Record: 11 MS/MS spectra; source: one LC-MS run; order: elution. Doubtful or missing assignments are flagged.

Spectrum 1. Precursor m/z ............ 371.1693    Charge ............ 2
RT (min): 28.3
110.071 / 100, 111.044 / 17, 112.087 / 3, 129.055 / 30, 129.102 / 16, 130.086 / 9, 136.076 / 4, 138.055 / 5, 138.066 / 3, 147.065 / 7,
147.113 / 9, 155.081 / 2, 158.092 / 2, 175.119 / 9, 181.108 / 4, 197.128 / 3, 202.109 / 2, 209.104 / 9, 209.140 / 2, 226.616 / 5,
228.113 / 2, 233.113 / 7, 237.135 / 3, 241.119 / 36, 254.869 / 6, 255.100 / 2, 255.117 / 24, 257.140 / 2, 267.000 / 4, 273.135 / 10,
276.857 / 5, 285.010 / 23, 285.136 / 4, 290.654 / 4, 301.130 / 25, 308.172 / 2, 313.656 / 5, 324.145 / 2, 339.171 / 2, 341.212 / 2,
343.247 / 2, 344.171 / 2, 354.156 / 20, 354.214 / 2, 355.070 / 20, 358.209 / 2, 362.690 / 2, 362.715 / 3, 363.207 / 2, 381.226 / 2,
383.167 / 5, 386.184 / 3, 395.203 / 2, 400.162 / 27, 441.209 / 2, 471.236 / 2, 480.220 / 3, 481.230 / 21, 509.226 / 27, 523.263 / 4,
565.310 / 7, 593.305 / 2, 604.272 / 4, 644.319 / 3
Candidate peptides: no peptide assigned

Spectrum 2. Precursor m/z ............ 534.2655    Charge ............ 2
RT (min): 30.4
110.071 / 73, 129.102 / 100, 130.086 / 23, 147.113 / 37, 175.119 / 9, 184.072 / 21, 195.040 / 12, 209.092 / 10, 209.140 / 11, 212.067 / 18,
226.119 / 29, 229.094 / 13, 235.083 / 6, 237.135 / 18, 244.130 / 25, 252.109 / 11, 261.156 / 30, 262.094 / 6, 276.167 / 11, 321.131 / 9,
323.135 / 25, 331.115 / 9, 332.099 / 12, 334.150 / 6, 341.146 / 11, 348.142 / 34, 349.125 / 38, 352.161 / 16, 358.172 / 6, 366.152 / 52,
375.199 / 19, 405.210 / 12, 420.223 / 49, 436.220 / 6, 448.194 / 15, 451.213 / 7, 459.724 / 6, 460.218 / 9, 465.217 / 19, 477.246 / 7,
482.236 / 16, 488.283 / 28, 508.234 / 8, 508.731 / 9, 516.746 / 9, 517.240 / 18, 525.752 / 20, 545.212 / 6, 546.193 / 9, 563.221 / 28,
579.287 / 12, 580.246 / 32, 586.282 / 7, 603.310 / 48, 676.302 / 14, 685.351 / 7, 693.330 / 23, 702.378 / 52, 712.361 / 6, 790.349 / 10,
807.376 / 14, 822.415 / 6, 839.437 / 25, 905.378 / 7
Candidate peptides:
1. NNHVDLNNK (confident)
Intensity explained: 75%
Source protein: DegV family EDD domain-containing protein (GQ588_11935, A0A857DLL1)
Taxon: Dehalobacter restrictus
Fragment assignments: 110.07 immonium H, 129.10 y1-H2O, 130.09 y1-NH3, 147.11 y1, 209.14 HV-CO internal, 212.07 b2-NH3, 229.09 b2, 237.14 HV internal, 244.13 y2-NH3, 252.11 NH internal, 261.16 y2, 348.14 b3-H2O, 349.13 b3-NH3, 352.16 HVD internal, 358.17 y3-NH3, 366.15 b3, 375.20 y3, 420.22 y7 2+, 448.19 b4-NH3, 465.22 b4, 477.25 y8 2+, 488.28 y4, 525.75 p-NH3 2+, 563.22 b5-NH3, 580.25 b5, 586.28 y5-NH3, 603.31 y5, 676.30 b6-NH3, 685.35 y6-NH3, 693.33 b6, 702.38 y6, 790.35 b7-NH3, 807.38 b7, 822.42 y7-NH3, 839.44 y7

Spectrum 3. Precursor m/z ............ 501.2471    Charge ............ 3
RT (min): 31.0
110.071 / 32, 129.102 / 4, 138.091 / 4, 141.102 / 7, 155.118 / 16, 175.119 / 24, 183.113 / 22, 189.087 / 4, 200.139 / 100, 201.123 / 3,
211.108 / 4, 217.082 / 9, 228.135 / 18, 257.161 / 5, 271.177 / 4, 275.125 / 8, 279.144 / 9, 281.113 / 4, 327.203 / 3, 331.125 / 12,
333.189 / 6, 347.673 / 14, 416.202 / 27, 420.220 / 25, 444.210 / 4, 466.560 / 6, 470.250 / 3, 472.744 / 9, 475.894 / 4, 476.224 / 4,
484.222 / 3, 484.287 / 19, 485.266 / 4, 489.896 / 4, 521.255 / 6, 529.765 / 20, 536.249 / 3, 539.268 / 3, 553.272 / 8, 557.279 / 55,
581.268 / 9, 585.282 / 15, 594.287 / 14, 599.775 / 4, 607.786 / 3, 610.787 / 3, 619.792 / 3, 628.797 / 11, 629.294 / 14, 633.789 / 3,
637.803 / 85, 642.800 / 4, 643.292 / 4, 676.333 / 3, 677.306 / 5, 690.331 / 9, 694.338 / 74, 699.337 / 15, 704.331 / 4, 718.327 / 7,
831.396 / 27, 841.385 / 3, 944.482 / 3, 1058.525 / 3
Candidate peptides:
1. NLSENLHHHSSAR (confident)
Intensity explained: 79%
Source protein: Aspartyl beta-hydroxylase (GQ588_10095, A0A857DKI9)
Taxon: Dehalobacter restrictus
Fragment assignments: 110.07 immonium H, 175.12 y1, 183.11 LS-H2O internal, 189.09 SE-CO internal, 200.14 a2, 201.12 LS internal, 211.11 b2-NH3, 217.08 SE internal, 228.14 b2, 275.13 HH internal, 279.14 y5 2+, 331.13 SEN internal, 333.19 y3, 347.67 y6 2+, 416.20 y7 2+, 420.22 y4, 444.21 b4, 472.74 y8 2+, 521.26 y9-NH3 2+, 529.77 y9 2+, 539.27 y5-H2O, 557.28 y5, 585.28 b10 2+, 594.29 y10 2+, 619.79 b11-H2O 2+, 628.80 b11 2+, 629.29 y11-NH3 2+, 637.80 y11 2+, 676.33 y6-H2O, 677.31 y6-NH3, 694.34 y6, 831.40 y7, 944.48 y8, 1058.53 y9

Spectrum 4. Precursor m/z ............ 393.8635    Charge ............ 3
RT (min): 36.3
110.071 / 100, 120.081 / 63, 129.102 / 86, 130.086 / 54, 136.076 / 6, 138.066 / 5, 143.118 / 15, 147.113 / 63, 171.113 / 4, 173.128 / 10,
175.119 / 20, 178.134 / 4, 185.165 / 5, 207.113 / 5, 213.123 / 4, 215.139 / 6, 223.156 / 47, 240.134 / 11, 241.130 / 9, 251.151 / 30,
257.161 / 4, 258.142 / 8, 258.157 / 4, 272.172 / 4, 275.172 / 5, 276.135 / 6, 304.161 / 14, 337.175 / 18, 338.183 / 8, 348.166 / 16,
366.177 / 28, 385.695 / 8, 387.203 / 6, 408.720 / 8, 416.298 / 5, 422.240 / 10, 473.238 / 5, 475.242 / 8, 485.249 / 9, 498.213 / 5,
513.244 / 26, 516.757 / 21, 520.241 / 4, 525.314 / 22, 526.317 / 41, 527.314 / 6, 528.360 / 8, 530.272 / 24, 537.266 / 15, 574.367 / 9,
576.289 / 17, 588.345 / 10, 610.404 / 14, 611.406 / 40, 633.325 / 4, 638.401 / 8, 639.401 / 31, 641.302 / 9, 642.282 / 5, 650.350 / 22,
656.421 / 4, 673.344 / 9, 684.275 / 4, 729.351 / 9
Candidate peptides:
1. FSEIRQDER (probable)
Intensity explained: 12%
Source protein: Oligopeptidase F (pepF, A0A857DHE3)
Taxon: Dehalobacter restrictus
Fragment assignments: 120.08 immonium F, 175.12 y1, 207.11 a2, 304.16 y2, 408.72 y6 2+, 473.24 y7 2+, 516.76 y8 2+

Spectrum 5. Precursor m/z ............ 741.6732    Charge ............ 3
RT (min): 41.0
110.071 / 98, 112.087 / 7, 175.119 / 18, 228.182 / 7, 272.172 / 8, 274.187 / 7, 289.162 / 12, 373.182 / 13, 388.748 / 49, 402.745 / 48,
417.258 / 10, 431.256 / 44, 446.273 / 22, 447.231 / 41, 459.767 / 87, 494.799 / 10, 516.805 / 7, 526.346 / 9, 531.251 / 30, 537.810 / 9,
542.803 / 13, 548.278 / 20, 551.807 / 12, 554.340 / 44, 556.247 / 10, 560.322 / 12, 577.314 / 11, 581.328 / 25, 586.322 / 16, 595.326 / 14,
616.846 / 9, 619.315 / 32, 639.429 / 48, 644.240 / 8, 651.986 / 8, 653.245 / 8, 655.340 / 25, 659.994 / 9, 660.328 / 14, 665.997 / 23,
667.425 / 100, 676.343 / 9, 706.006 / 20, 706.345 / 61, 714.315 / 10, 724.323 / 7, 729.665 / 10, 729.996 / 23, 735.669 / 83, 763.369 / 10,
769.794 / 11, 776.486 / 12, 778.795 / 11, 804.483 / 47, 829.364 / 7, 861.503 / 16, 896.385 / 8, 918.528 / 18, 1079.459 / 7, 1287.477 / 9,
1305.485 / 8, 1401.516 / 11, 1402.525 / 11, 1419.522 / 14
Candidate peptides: no confident match

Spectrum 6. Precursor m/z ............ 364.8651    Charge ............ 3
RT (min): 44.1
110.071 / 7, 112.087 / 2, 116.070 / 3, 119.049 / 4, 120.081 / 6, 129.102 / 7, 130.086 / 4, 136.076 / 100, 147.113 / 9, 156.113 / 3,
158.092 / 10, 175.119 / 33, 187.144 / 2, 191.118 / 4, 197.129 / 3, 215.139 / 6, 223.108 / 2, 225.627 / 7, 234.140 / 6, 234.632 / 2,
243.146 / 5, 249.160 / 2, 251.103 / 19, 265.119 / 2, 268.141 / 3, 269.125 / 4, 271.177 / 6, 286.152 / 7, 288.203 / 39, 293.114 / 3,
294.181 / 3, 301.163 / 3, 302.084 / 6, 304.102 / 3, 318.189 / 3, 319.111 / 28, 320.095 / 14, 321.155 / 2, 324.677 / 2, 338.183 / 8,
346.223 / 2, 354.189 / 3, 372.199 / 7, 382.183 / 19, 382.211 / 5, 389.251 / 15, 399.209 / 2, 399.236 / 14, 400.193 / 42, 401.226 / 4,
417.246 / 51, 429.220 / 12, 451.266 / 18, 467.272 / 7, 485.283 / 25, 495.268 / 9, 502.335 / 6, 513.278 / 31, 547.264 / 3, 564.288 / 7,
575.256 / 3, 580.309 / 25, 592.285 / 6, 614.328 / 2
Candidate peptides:
1. ERNIYEIR (probable)
Intensity explained: 62%
Source protein: SDR family NAD(P)-dependent oxidoreductase (GQ588_09950, A0A857DKN3)
Taxon: Dehalobacter restrictus
Fragment assignments: 112.09 immonium R-NH3, 136.08 immonium Y, 158.09 y1-NH3, 175.12 y1, 265.12 YE-CO internal, 268.14 b2-H2O, 269.13 b2-NH3, 271.18 y2-NH3, 286.15 b2, 288.20 y2, 293.11 YE internal, 372.20 a3, 382.18 b3-H2O, 399.24 y3-H2O, 400.19 b3, 417.25 y3, 485.28 a4, 495.27 b4-H2O, 513.28 b4, 580.31 y4

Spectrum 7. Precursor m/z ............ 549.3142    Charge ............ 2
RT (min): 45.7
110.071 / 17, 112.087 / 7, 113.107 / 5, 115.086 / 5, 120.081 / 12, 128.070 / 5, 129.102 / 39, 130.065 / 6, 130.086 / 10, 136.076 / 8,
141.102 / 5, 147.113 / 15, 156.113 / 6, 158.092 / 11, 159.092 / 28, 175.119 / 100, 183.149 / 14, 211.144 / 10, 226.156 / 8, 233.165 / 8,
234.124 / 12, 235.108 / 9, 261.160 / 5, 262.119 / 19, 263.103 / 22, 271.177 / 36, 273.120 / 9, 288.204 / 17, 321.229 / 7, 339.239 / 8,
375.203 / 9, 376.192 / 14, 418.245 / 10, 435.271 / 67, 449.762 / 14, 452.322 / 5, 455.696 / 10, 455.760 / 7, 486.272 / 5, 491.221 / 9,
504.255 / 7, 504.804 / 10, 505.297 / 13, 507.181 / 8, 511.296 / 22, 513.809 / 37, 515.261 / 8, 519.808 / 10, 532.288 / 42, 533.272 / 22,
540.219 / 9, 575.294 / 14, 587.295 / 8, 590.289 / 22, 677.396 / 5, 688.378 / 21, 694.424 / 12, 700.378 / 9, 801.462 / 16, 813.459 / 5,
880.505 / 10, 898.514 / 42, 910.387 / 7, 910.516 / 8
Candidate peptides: unknown

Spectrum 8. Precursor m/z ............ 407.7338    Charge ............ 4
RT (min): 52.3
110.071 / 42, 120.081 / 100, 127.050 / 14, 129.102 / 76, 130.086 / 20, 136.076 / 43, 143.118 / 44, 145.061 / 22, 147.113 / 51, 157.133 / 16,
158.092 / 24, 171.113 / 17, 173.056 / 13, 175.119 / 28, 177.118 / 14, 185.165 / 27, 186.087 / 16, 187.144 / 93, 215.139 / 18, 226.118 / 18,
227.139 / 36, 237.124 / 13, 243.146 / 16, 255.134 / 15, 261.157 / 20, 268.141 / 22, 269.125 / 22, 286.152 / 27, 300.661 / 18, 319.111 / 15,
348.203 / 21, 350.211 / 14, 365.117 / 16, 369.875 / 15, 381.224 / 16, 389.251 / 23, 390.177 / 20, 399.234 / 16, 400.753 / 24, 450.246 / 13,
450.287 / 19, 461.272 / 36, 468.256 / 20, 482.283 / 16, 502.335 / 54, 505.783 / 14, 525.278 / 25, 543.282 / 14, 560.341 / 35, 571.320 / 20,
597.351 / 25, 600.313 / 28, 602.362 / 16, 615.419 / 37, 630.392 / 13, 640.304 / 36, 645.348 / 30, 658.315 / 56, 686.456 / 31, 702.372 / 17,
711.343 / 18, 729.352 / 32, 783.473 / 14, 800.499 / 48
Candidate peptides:
1. ERISGDAVNALLNKK (confident)
Intensity explained: 40%
Source protein: Acetate kinase (ackA, A0A857DHN5)
Taxon: Dehalobacter restrictus
Fragment assignments: 129.10 y1-H2O, 130.09 y1-NH3, 147.11 y1, 268.14 b2-H2O, 269.13 b2-NH3, 286.15 b2, 381.22 b3-H2O, 389.25 y3, 399.23 b3, 400.75 y7 2+, 450.29 y8 2+, 468.26 b4-H2O, 502.34 y4, 525.28 b5-H2O, 615.42 y5, 640.30 b6-H2O, 658.32 b6, 686.46 y6, 711.34 b7-H2O, 729.35 b7, 783.47 y7-NH3, 800.50 y7

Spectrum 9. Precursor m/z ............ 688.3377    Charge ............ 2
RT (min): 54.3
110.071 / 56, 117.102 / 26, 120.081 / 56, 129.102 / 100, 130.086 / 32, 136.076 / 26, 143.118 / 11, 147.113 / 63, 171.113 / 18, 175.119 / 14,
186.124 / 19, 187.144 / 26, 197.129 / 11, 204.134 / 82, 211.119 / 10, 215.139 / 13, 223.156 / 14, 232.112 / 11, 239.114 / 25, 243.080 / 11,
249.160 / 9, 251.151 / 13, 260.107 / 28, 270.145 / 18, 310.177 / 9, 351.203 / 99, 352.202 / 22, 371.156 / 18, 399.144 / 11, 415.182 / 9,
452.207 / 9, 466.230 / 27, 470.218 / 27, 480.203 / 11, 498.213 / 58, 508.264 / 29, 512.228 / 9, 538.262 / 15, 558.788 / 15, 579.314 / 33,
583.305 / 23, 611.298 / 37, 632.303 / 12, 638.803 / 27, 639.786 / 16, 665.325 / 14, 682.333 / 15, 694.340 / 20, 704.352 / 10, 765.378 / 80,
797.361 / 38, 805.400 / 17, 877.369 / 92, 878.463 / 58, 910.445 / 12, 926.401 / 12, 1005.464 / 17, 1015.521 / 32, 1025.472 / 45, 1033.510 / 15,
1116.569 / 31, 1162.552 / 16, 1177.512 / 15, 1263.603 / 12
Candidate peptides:
1. VC[+57.0215]THIADIDFGK (confident)
Intensity explained: 71%
Source protein: ATP-binding cassette domain-containing protein (GQ588_08185, A0A857DH07)
Taxon: Dehalobacter restrictus
Fragment assignments: 110.07 immonium H, 120.08 immonium F, 129.10 y1-H2O, 130.09 y1-NH3, 147.11 y1, 186.12 y2-H2O, 204.13 y2, 211.12 TH-CO internal, 223.16 HI-CO internal, 232.11 a2, 239.11 TH internal, 251.15 HI internal, 260.11 b2, 351.20 y3, 399.14 C[+57.0215]TH internal, 415.18 ADID internal, 466.23 y4, 470.22 a4, 480.20 b4-H2O, 498.21 b4, 508.26 y9 2+, 512.23 C[+57.0215]THI internal, 558.79 y10 2+, 579.31 y5, 583.31 a5, 611.30 b5, 638.80 y11 2+, 682.33 b6, 694.34 y6, 765.38 y7, 797.36 b7, 878.46 y8, 910.45 b8, 1015.52 y9, 1025.47 b9, 1116.57 y10
Probably mixed in: ITEDITHAWYK, charge 2, m/z 688.85; its peaks: 215.14 b2, 310.18 y2, 704.35 y5, 805.40 y6, 1033.51 y8, 1162.55 y9, 1263.60 y10

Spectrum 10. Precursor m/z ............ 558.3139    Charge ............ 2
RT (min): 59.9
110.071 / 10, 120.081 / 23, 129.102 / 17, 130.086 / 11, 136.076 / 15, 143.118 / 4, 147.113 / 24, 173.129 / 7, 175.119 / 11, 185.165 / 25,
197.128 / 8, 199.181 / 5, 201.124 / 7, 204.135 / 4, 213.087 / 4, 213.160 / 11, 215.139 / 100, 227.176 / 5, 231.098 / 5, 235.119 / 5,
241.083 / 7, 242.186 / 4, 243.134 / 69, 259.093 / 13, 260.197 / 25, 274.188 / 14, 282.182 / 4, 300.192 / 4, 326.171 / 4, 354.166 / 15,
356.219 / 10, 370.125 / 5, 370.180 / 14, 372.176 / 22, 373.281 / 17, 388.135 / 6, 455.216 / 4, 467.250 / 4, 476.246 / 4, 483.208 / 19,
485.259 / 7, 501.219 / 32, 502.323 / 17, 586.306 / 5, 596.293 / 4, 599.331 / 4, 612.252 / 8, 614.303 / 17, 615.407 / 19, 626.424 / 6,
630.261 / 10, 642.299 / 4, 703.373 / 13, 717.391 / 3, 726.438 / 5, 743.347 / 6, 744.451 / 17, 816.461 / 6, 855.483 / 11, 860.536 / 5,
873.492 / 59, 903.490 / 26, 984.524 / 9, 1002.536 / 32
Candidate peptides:
1. LEEELEILK (confident)
Intensity explained: 69%
Source protein: Transcription elongation factor GreA (greA, A0A857DDT4)
Taxon: Dehalobacter restrictus
Fragment assignments: 129.10 y1-H2O, 130.09 y1-NH3, 147.11 y1, 199.18 IL-CO internal, 215.14 a2, 227.18 IL internal, 231.10 EE-CO internal, 241.08 EE-H2O internal, 242.19 y2-H2O, 243.13 b2, 259.09 EE internal, 260.20 y2, 354.17 b3-H2O, 356.22 LEI internal, 370.13 EEE-H2O internal, 372.18 b3, 373.28 y3, 388.14 EEE internal, 483.21 b4-H2O, 485.26 ELEI internal, 501.22 b4, 502.32 y4, 586.31 a5, 596.29 b5-H2O, 614.30 b5, 615.41 y5, 726.44 y6-H2O, 743.35 b6, 744.45 y6, 855.48 y7-H2O, 873.49 y7, 984.52 y8-H2O, 1002.54 y8

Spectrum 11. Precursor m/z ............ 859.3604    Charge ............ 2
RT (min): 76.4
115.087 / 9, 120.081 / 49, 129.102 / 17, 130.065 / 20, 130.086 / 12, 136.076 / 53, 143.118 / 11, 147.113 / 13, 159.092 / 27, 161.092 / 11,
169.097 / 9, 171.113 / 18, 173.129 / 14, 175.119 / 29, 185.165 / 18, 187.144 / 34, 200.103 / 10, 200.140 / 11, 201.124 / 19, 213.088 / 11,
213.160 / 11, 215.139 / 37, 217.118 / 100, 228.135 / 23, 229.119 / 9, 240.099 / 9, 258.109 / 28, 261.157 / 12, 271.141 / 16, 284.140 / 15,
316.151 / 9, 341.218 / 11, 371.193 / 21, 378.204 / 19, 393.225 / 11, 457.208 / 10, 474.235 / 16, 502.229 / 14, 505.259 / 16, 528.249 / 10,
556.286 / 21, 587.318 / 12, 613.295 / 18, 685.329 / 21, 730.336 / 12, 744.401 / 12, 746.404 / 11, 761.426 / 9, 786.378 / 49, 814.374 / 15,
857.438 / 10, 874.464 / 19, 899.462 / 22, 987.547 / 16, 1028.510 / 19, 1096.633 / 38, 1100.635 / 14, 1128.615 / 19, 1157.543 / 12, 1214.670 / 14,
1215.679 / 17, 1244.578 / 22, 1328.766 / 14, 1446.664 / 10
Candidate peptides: unknown
Several fragments fit a peptide of similar m/z: TLYVGNLPWSTTSEELTEYFAR, charge 3, m/z 859.76; its peaks: 175.12 y1, 215.14 b2, 378.20 b3, 393.23 y3, 556.29 y4, 685.33 y5, 786.38 y6, 899.46 y7, 1028.51 y8, 1157.54 y9, 1244.58 y10

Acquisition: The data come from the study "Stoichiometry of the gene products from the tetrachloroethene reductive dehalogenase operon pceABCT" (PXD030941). The sample material stems from Dehalobacter restrictus. Sonication lysis, ultracentrifugation into soluble and membrane fractions, RapiGest, reduction/alkylation, Trypsin/LysC digestion, C18 stage tip; nanoLC C18 150 min gradient on Orbitrap Exploris 480, DDA top10 HCD. The protein sample was treated with trypsin for digestion. These are HCD spectra acquired on Orbitrap Exploris 480.